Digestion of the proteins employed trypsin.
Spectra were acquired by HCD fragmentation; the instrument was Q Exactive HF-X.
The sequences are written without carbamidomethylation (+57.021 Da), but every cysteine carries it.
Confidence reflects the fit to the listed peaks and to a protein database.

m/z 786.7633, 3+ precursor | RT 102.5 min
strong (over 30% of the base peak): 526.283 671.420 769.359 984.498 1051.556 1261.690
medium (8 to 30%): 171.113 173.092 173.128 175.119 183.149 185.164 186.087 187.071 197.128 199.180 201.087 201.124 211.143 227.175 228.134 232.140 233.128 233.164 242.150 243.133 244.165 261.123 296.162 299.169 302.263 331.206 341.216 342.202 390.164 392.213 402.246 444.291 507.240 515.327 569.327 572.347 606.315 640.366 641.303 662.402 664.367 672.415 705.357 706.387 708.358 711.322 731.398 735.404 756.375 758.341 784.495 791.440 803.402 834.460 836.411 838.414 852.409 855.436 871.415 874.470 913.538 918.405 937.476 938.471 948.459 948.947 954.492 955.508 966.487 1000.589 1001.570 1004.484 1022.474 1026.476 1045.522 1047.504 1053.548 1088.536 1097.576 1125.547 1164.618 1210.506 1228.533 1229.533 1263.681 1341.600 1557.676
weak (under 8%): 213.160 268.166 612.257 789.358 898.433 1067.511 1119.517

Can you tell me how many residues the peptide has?
The peptide is 21 residues long.

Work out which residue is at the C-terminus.
Arginine, written R.

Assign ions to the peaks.
1051.556: y8; 1261.690: y10; 526.283: y8 2+; 984.498: b10; 175.119: y1; 662.402: y5; 791.440: y6; 954.492: y7; 569.327: b6; 199.180: a2; 228.134: internal AGV; 227.175: b2; 390.164: internal PYE; 640.366: b7; 1097.576: b11; 402.246: y3; 515.327: y4; 937.476: y7-NH3; 966.487: b10-H2O; 299.169: internal AGVA; 342.202: b3; 341.216: internal IIN

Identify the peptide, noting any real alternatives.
{"LLDAGVASQEIPLPYEFIINR": 0.99}

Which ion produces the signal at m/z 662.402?
The signal at m/z 662.402 is annotated y5: the last 5 residues (FIINR), charge 1+.

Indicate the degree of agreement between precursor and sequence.
Using the theoretical m/z of 786.7616, one obtains an error of +2.1 ppm.

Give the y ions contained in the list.
y1, y3, y4, y5, y6, y7, y8 and y10.